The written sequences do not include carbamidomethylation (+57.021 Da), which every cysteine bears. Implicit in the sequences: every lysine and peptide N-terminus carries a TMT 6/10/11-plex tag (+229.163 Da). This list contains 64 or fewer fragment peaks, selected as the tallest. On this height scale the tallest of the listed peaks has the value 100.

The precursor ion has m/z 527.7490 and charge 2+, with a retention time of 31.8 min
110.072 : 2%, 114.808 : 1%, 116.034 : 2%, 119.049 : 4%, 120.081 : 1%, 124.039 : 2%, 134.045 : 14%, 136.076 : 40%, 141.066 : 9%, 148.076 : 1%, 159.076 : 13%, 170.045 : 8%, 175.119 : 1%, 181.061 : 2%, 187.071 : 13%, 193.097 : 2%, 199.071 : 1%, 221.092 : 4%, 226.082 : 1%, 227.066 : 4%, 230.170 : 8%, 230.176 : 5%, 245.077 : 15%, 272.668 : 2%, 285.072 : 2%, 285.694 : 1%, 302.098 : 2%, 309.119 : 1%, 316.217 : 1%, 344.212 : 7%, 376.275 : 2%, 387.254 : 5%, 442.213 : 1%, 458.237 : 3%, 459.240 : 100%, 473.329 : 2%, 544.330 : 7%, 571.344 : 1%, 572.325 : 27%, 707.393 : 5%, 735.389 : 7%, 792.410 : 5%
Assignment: NDIYGED
P(correct): 99%
Other candidates: nothing close
Mods: only the fixed ones
Error: +1.6 ppm
Share of listed intensity explained: 82%
Bonds covered: 6 of 6
Source protein: Rab GDP dissociation inhibitor beta (GDI2, P50395)
Taxon: Homo sapiens
Peaks accounted for: y_1 +D = 134.045; b_1 +N = 344.212; b_2 +D = 459.240; b_3 +I = 572.325; b_4 +Y = 735.389; b_5 +G = 792.410; y_1-H2O = 116.034; y_2-H2O = 245.077; y_3-H2O = 302.098; b_2-NH3 = 442.213; a_1 = 316.217; a_3 = 544.330; a_4 = 707.393; internal-GE-CO = 159.076; internal-GE = 187.071; internal-YG-CO = 193.097; internal-YG = 221.092; imm Y = 136.076; whole tag = 230.170

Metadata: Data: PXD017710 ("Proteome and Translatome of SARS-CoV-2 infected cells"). This one is from Homo sapiens. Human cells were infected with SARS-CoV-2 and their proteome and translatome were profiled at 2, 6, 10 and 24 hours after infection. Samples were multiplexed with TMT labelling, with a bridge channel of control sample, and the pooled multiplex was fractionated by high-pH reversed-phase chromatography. Sample details: run type: fraction series; material: cells; fraction: 1. Peptides were generated by digestion with trypsin. The peptide ions were fragmented by HCD; the mass spectrometer was Q Exactive HF.